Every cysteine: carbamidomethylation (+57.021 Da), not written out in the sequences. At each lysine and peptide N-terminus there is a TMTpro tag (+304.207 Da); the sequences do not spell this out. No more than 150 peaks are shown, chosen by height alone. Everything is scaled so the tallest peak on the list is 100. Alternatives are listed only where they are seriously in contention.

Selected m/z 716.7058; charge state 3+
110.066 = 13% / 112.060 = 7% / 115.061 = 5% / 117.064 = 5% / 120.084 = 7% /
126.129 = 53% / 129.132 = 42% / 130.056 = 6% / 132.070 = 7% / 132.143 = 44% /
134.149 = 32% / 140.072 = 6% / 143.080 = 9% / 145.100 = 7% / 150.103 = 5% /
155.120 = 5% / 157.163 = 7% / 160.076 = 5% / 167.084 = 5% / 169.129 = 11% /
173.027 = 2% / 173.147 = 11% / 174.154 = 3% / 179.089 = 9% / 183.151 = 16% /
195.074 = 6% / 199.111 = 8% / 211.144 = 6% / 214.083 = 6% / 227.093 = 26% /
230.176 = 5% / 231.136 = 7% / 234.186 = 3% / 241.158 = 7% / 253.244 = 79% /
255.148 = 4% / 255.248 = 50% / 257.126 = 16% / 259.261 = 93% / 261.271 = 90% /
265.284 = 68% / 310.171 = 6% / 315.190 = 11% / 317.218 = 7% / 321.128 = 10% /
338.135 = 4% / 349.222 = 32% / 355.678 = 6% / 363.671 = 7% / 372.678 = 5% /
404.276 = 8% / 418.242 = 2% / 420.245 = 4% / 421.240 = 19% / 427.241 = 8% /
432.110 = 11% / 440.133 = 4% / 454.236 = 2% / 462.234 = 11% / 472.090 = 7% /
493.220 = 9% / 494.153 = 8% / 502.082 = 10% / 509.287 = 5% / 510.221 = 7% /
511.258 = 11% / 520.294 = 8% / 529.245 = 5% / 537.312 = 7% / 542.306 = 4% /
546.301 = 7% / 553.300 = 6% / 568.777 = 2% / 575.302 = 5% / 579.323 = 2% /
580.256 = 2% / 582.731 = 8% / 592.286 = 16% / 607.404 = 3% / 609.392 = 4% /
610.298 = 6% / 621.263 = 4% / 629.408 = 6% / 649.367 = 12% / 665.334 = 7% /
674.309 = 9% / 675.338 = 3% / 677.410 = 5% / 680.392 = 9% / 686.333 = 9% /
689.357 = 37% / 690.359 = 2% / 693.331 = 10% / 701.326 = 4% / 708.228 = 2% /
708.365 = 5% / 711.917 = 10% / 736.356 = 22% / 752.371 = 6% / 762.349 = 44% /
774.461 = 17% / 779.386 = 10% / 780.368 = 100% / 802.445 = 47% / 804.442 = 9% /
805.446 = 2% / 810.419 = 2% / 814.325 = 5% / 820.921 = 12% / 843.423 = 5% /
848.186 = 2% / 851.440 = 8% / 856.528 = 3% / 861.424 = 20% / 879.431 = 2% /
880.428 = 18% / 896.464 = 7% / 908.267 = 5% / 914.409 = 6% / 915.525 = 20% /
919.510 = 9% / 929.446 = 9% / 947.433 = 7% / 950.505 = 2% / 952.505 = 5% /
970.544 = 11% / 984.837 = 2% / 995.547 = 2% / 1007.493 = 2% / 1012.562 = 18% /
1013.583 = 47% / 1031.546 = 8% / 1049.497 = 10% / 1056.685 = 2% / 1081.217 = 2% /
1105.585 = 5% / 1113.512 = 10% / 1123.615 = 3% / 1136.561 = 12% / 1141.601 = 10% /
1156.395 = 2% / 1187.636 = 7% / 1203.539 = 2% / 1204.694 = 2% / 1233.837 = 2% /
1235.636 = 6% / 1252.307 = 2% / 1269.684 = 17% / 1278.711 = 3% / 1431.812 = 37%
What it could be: {"N(+0.98)GDTSVQEPLLNLEGTR": "secure"}
Elemental formula: C84[13C]7H151N23[15N]2O34; Theoretical neutral mass: 2147.1031 Da; Precursor error: -3.5 ppm; From protein: 28S ribosomal protein S34, mitochondrial (Mrps34, G3HBN7); Position in protein: 181-197; Observed mass: 2147.096 Da; Residues the ladder does not order: G2-D3, N12-L13, E14-R17
Matched peaks: 126.13 = reporter; 129.13 = reporter; 132.14 = reporter; 134.15 = reporter; 420.25 = b1; 462.23 = y4; 592.29 = b3; 675.34 = b4-H2O; 680.39 = int(PLLNLE); 689.36 = y6; 690.36 = y6 13C; 693.33 = b4; 752.37 = a5; 762.35 = b5-H2O; 780.37 = b5; 802.45 = y7; 851.44 = a6; 861.42 = b6-H2O; 879.43 = b6; 915.53 = y8; 995.55 = y9-NH3; 1007.49 = b7; 1012.56 = y9; 1123.62 = y10-H2O; 1136.56 = b8; 1141.60 = y10; 1269.68 = y11

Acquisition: organism=Cricetulus griseus. Conditions of this sample: run type: fraction series; strain: CHO-K1 GS; material: cells; extract: tryptic peptides, high pH reversed-phase fraction; fraction: fraction 1. Digested with trypsin. Instrument: timsTOF Pro.